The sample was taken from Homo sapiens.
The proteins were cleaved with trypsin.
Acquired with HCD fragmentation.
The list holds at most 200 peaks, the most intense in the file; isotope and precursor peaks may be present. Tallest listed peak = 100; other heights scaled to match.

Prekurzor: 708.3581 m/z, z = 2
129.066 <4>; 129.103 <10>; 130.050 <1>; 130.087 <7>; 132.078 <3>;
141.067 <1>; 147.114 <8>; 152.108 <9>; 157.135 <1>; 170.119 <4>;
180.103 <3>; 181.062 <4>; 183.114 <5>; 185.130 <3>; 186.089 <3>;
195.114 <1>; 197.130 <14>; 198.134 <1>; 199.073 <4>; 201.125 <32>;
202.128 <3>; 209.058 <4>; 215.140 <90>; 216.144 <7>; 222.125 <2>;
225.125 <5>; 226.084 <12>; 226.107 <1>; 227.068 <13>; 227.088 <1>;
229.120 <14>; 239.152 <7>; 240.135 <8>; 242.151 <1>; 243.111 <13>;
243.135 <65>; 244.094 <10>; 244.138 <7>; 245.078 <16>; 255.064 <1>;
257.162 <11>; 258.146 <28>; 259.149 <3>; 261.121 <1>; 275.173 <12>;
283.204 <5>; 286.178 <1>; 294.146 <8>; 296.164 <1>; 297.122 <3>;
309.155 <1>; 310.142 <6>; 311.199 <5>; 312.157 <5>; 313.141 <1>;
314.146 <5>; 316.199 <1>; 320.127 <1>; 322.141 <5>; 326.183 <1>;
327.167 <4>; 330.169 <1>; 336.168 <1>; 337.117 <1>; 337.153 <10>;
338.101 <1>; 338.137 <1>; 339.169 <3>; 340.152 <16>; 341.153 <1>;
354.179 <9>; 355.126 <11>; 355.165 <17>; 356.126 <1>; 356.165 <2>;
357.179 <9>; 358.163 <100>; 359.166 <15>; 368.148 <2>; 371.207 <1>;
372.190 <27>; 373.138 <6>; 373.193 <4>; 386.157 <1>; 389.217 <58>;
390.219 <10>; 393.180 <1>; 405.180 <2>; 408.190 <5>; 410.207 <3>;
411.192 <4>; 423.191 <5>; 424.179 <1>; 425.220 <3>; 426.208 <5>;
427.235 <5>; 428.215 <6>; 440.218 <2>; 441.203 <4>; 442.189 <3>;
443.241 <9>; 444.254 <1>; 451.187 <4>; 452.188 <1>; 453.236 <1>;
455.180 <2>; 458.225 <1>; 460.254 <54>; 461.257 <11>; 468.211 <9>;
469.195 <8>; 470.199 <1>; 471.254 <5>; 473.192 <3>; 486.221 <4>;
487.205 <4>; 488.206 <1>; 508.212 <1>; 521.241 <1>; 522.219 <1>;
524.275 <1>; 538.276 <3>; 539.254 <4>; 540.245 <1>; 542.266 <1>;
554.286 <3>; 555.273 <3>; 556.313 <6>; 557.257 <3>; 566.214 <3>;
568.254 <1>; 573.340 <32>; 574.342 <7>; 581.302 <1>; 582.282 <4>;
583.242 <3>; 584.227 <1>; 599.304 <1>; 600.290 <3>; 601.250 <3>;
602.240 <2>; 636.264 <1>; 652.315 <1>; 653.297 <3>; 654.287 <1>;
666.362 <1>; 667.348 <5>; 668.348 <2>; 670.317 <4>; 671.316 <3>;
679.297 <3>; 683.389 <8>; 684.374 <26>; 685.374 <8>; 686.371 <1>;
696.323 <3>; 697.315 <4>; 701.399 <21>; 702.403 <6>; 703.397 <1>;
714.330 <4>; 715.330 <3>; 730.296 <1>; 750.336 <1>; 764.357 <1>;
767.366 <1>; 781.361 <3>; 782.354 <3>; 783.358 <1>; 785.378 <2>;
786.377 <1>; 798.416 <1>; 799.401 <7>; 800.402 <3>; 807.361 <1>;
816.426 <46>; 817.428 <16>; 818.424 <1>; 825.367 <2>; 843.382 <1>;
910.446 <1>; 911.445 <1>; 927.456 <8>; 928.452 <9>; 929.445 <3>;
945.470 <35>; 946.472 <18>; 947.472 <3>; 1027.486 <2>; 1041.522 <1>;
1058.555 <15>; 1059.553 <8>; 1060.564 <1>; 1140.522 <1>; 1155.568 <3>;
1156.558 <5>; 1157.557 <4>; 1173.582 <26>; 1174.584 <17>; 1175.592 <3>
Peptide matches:
  LEDLEN(+0.98)QLANQK (95%)
PTMs: deamidation on N6
Calculated monoisotopic mass: 1414.6940 Da
Bonds covered: 10 of 11
From protein: Matrilin-4 (MATN4, O95460)
Location: 611-622
Species: Homo sapiens
Measured neutral mass: 1414.702 Da
Peak annotations: 147.114 y1; 275.173 y2; 389.217 y3; 460.254 y4; 573.340 y5; 701.399 y6; 816.426 y7; 945.470 y8; 1058.555 y9; 1173.582 y10; 243.135 b2; 358.163 b3; 600.290 b5; 843.382 b7; 129.103 y1-H2O; 130.087 y1-NH3; 257.162 y2-H2O; 258.146 y2-NH3; 371.207 y3-H2O; 372.190 y3-NH3; 556.313 y5-NH3; 684.374 y6-NH3; 799.401 y7-NH3; 927.456 y8-H2O; 1041.522 y9-NH3; 1155.568 y10-H2O; 1156.558 y10-NH3; 225.125 b2-H2O; 340.152 b3-H2O; 453.236 b4-H2O; 582.282 b5-H2O; 697.315 b6-H2O; 825.367 b7-H2O; 215.140 a2; 330.169 a3; 157.135 int(LA-CO); 185.130 int(LA); 186.089 int(AN); 201.125 int(DL-CO); 227.068 int(ED-H2O); 229.120 int(DL); 242.151 int(QL); 243.111 int(NQ); 244.094 int(N(+0.98)Q); 245.078 int(ED); 314.146 int(ANQ); 355.126 int(EN(+0.98)Q-H2O); 357.179 int(N(+0.98)QL); 373.138 int(EN(+0.98)Q); 427.235 int(QLAN); 428.215 int(N(+0.98)QLA); 473.192 int(DLEN(+0.98)); 486.221 int(LEN(+0.98)Q); 487.205 int(EDLE); 202.128 int(DL-CO) 13C; 216.144 a2 13C; 244.138 b2 13C; 259.149 y2-NH3 13C; 341.153 b3-H2O 13C; 356.126 int(EN(+0.98)Q-H2O) 13C; 359.166 b3 13C; 373.193 y3-NH3 13C; 390.219 y3 13C; 461.257 y4 13C; 488.206 int(EDLE) 13C; 574.342 y5 13C; 685.374 y6-NH3 13C; 686.371 y6-NH3 13C2; 702.403 y6 13C; 800.402 y7-NH3 13C; 817.428 y7 13C; 818.424 y7 13C2; 928.452 y8-H2O 13C; 946.472 y8 13C; 947.472 y8 13C2; 1059.553 y9 13C; 1060.564 y9 13C2; 1157.557 y10-NH3 13C; 1174.584 y10 13C; 1175.592 y10 13C2